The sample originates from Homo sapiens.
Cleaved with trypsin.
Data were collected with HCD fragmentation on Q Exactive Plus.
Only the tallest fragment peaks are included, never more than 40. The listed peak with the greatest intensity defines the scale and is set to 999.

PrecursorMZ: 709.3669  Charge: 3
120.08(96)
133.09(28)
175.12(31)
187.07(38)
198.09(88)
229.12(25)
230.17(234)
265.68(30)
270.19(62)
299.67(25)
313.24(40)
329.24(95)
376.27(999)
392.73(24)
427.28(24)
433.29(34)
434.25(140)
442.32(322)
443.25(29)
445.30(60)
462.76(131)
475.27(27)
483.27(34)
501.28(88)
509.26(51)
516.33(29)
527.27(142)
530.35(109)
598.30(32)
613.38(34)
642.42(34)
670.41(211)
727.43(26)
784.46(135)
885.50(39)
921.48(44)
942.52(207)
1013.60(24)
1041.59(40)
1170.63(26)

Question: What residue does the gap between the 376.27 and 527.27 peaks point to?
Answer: A gap of 151.00 fits cysteine (C) with trioxidation, residue mass 150.99.

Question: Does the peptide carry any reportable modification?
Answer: Yes. The peptide carries the following: a TMT 6/10/11-plex tag on the N-terminus, trioxidation on C15 and a TMT 6/10/11-plex tag on K16.

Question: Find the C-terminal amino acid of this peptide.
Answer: K, that is, lysine.

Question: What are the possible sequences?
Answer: [+229.1629]-VLPMNTGVEAGETAC[+47.9847]K[+229.1629] 90%

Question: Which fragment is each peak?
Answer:
m/z 376.27: y_1
m/z 527.27: y_2
m/z 598.30: y_3
m/z 329.24: b_1
m/z 442.32: b_2
m/z 670.41: b_4
m/z 784.46: b_5
m/z 885.50: b_6
m/z 942.52: b_7
m/z 1041.59: b_8
m/z 1170.63: b_9
m/z 509.26: y_2-H2O
m/z 642.42: a_4
m/z 1013.60: a_8
m/z 187.07: internal GE
m/z 229.12: internal VE
m/z 230.17: intact tag

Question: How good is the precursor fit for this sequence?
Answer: The theoretical value, m/z 709.3673, yields a relative error of -0.6 ppm.